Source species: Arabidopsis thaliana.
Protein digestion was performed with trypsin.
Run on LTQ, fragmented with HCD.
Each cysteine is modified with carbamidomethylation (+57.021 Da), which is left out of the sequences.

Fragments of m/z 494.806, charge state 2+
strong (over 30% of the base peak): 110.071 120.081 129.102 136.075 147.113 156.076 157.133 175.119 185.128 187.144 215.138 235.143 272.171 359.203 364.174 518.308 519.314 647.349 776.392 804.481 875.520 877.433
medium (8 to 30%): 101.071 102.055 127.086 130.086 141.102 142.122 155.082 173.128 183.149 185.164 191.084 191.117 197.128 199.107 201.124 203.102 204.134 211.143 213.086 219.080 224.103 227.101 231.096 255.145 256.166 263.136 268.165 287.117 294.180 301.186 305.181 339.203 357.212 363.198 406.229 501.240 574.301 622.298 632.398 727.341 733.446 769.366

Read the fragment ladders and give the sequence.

The 2+ precursor at m/z 494.806 corresponds to a neutral mass of 987.597 Da.

y series | from C-terminus | start H2O + H+ (19.018):
y1 147.113: +128.095 = K
y2 204.134: +57.021 = G
y3 305.181: +101.047 = T
y4 406.229: +101.048 = T
y5 519.314: +113.085 = L/I
y6 632.398: +113.084 = L/I
y7 733.446: +101.048 = T
y8 804.481: +71.035 = A
y9 875.520: +71.039 = A
Step from the final y ion to the whole peptide (MH+): 113.08 = L/I

Start at 1.007 (a proton) and follow the b series from the N-terminus:
b2 185.128: +184.121 = a gap (could be A + L/I, in either order)
b3 256.166: +71.038 = A
b4 357.212: +101.046 = T

The matching sequence is IAATILTTGK, which has a calculated mass of 987.596 Da. The ladders do not distinguish L from I.

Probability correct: 99%
Annotation: 129.102: y1-H2O, 130.086: y1-NH3, 147.113: y1, 157.133: a2, 185.128: b2, 204.134: y2, 256.166: b3, 305.181: y3, 339.203: b4-H2O, 357.212: b4, 406.229: y4, 519.314: y5, 632.398: y6, 733.446: y7, 804.481: y8, 875.520: y9